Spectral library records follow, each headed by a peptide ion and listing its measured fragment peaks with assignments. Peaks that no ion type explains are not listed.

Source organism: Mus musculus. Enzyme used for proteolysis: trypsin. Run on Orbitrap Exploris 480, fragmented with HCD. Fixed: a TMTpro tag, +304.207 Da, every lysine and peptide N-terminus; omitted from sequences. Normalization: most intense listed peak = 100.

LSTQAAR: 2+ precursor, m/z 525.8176
157.11 (4) [y1-H2O]
158.09 (27) [y1-NH3]
175.12 (100) [y1]
229.13 (14) [y2-NH3]
246.16 (9) [y2]
299.14 (3) [internal-STQ-H2O]
300.17 (9) [y3-NH3]
301.15 (4) [internal-TQA]
305.22 (11) [tag ion]
317.15 (5) [internal-STQ]
317.19 (9) [y3]
388.18 (11) [internal-STQA]
390.30 (5) [a1]
418.30 (25) [b1]
428.23 (8) [y4-NH3]
445.25 (6) [y4]
487.32 (5) [b2-H2O]
505.33 (15) [b2]
516.81 (3) [p-H2O 2+]
517.31 (4) [p-H2O 2+ M+1]
528.29 (4) [y5-H2O]
529.28 (3) [y5-NH3]
546.30 (10) [y5]
588.37 (14) [b3-H2O]
606.38 (14) [b3]
616.31 (6) [y6-NH3]
633.33 (20) [y6]
706.45 (5) [a4]
716.43 (8) [b4-H2O]
734.44 (31) [b4]
777.48 (5) [a5]
788.45 (3) [b5-NH3]
805.48 (27) [b5]
Estimated probability: 0.99

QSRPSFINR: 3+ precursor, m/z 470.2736
120.08 (20) [imm F]
157.11 (6) [y1-H2O]
158.09 (18) [y1-NH3]
175.12 (100) [y1]
272.14 (19) [y2-NH3]
289.16 (7) [y2]
305.22 (11) [tag ion]
332.16 (7) [internal-PSF]
338.71 (11) [b3 2+]
402.25 (10) [y3]
433.28 (16) [b1]
436.74 (5) [y7-NH3 2+]
464.60 (4) [p-NH3 3+]
502.30 (5) [b2-H2O]
504.29 (23) [b6 2+]
520.31 (10) [b2]
549.32 (14) [y4]
560.83 (6) [b7 2+]
618.34 (10) [y5-H2O]
636.35 (19) [y5]
659.38 (5) [b3-NH3]
715.39 (7) [y6-H2O]
716.37 (11) [y6-NH3]
733.40 (89) [y6]
872.48 (5) [y7-NH3]
959.51 (31) [y8-NH3]
Estimated probability: 0.99

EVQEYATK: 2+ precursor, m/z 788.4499
305.22 (50) [tag ion]
434.26 (100) [b1]
451.32 (100) [y1]
533.33 (51) [b2]
552.37 (60) [y2]
623.41 (35) [y3]
661.39 (41) [b3]
790.43 (66) [b4]
915.52 (33) [y5]
925.50 (34) [a5]
953.50 (53) [b5]
1024.54 (43) [b6]
Estimated probability: 0.99